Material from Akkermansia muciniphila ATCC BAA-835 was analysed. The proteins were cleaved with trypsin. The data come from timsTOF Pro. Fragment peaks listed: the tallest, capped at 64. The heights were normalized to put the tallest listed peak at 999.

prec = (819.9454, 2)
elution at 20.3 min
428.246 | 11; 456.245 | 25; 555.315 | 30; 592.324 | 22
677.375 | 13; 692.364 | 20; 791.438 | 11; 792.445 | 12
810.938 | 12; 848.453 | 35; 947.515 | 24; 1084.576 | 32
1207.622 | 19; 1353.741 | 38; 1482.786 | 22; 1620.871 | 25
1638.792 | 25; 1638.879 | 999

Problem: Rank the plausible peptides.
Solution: {"GVEGLVHVSELSWVK": "99%"}

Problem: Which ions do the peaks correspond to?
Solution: 848.453: y7, 947.515: y8, 1084.576: y9, 592.324: y10²⁺, 1353.741: y12, 677.375: y12²⁺, 1482.786: y13, 456.245: b5, 555.315: b6, 692.364: b7, 791.438: b8, 1207.622: b12, 428.246: a5, 810.938: precursor-H2O²⁺, 1638.879: precursor

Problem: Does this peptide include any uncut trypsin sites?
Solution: None were missed.

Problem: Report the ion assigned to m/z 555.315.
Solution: m/z 555.315, ion b6, the first 6 residues (GVEGLV), charge 1+.